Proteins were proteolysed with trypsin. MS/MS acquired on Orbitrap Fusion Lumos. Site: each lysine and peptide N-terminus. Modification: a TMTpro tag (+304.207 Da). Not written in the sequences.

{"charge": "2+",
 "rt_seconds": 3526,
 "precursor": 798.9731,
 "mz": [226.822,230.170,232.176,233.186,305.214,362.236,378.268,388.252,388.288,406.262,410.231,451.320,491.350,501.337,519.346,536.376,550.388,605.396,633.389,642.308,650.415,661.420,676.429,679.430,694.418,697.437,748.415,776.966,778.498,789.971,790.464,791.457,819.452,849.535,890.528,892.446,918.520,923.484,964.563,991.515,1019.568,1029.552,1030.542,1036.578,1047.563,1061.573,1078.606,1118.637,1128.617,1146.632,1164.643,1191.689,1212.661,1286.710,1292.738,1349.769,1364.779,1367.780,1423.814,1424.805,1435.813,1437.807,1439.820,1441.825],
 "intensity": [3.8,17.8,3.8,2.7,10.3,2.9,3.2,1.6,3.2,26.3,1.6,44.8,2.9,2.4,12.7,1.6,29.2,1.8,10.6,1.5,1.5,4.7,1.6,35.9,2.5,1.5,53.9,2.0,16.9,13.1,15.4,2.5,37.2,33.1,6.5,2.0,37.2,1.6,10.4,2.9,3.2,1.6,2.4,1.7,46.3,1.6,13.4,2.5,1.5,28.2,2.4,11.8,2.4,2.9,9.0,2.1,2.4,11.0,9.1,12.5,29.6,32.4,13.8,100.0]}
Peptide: TLNDAVEVK
Certainty: very strong
Modified residues: only the fixed ones
Formula: C58[13C]14H123N13[15N]4O22
Matched intensity: 65%
Backbone bonds with an ion: 8 of 8
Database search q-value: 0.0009
Precursor neutral mass: 1595.932 Da
Peaks accounted for:
whole tag 305.214
a1 378.268
b1 406.262
y1 451.320
a2 491.350
b2-H2O 501.337
b2 519.346
y2 550.388
a3 605.396
b3 633.389
y3-H2O 661.420
y3 679.430
b4 748.415
y4 778.498
precursor-H2O 2+ 789.971
precursor-NH3 2+ 790.464
a5 791.457
b5 819.452
y5 849.535
a6 890.528
b6 918.520
y6 964.563
a7 1019.568
b7-H2O 1029.552
b7-NH3 1030.542
b7 1047.563
y7-NH3 1061.573
y7 1078.606
a8 1118.637
b8-H2O 1128.617
b8 1146.632
y8 1191.689